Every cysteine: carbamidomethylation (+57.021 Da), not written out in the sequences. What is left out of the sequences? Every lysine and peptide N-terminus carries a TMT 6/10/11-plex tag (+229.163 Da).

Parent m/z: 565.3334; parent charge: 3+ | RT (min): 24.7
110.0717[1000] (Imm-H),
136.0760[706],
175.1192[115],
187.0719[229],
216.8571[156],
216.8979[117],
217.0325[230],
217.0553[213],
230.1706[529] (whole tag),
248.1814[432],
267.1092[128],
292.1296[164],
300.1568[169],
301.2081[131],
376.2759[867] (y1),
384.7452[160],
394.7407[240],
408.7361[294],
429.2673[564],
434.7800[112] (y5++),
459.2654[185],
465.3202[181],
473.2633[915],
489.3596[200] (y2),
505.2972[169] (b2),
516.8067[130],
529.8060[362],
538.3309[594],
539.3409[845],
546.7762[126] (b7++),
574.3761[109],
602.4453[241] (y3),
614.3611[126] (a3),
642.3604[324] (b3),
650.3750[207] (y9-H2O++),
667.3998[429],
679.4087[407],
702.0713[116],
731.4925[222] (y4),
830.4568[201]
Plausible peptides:
1. FQHPSHELLK 99%
Modified residues: only the fixed ones
Chemical formula: C73[13C]8H126N18[15N]2O19
Calculated monoisotopic mass: 1692.9717 Da
Cleavages seen: 7 of 9
Precursor neutral mass: 1692.978 Da
Residues whose order the peaks leave open: F1-Q2, P4-S5

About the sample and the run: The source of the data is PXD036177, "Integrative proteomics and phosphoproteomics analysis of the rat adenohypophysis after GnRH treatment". The sample derives from Rattus norvegicus. The sample: material: adenohypophysis; multiplexed conditions: negative control and GnRH (gonadorelin) treated. Protease: trypsin. Instrument and fragmentation method: Q Exactive HF, HCD.